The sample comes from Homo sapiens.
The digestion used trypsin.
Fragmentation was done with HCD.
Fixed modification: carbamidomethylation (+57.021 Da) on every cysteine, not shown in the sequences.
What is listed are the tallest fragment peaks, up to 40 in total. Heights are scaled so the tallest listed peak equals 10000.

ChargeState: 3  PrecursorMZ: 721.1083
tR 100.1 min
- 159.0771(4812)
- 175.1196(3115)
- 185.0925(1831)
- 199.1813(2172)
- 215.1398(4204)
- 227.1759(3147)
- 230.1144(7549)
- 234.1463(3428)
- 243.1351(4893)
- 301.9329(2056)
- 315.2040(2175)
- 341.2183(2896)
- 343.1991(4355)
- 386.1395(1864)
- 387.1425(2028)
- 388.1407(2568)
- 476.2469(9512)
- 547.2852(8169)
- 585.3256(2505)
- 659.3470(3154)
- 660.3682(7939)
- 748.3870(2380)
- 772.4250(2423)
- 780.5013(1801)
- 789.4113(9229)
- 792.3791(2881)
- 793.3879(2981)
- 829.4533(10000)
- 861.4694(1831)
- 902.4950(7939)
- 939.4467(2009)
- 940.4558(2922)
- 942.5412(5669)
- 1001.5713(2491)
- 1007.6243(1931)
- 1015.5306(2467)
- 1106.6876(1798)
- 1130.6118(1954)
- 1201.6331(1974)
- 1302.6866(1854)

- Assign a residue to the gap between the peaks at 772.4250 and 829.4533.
  The gap comes to 57.0283. The residue that fits is glycine (G), residue mass 57.0215.

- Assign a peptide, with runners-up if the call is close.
  LLILQQAVQVILGLEQQVR
Est. probability: 99%

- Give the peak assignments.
  y1 175.1196 | y5 659.3470 | y6 772.4250 | y7 829.4533 | y8 942.5412 | b2 227.1759 | b7 780.5013 | b9 1007.6243 | b10 1106.6876 | a2 199.1813 | int QVI 341.2183

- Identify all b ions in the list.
  b2, b7, b9 and b10.